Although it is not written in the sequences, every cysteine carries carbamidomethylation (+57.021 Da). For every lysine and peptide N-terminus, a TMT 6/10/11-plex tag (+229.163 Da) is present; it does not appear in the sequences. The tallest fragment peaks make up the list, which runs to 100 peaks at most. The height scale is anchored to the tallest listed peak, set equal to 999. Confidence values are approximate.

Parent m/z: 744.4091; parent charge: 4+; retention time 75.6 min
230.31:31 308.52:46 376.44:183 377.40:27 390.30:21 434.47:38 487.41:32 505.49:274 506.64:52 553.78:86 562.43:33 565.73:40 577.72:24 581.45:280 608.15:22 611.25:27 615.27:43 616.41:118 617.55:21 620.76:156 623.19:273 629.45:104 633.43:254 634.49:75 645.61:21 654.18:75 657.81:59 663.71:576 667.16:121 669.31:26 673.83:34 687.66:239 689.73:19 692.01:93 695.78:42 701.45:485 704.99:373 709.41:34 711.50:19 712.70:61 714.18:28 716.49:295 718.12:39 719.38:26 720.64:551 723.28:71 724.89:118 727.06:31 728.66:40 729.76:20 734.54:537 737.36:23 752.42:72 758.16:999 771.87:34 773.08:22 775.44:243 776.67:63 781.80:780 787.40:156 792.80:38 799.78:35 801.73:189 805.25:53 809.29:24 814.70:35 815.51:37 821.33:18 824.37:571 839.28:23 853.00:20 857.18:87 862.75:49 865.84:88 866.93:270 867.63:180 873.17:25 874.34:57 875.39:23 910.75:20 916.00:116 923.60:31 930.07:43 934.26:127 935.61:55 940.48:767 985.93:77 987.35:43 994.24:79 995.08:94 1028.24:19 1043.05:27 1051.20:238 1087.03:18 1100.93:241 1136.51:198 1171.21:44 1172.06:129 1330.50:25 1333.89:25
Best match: CATPLKDEERAEEIVAAQEK
Confidence: very strong
Alternative assignments: n/a
Modifications: only the fixed ones | Elemental formula: C119[13C]12H219N30[15N]3O42S | Theoretical neutral mass: 2973.6050 Da | Error: +0.8 ppm | Share of listed intensity explained: 55% | Backbone bonds with an ion: 15 of 19 | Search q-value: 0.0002 | Protein match: Transformation/transcription domain-associated protein (TRRAP, Q9Y4A5) | Taxon: Homo sapiens | Observed mass: 2973.607 Da
Peaks accounted for:
758.16: b16(3+)
781.80: b17(3+)
663.71: b13(3+)
824.37: b18(3+)
734.54: b15(3+)
701.45: b14(3+)
505.49: y2
623.19: b7(2+)
633.43: y3
775.44: y5
1100.93: b15(2+)
687.66: b8(2+)
1051.20: b14(2+)
1136.51: b16(2+)
801.73: y12(2+)
376.44: y1
620.76: b12(3+)
1172.06: b17(2+)
616.41: y3-NH3 or y14(3+)
865.84: b11(2+)
553.78: b10(3+)
634.49: y3+i
506.64: y2+i
930.07: b12(2+)
562.43: b3
487.41: y2-H2O
923.60: y14(2+)
377.40: y1+i
390.30: b1

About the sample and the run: Sample: Homo sapiens. Conditions of this sample: run type: fraction series; material: hiPSC-derived pancreatic endocrine cells and adult pancreatic islets (mixed in TMT pool); extract: basic pH reversed-phase peptide fraction. Protein digestion was performed with trypsin. Fragmentation was carried out by CID, with Orbitrap Fusion as the instrument. Fragment m/z values are accurate only to about 0.5.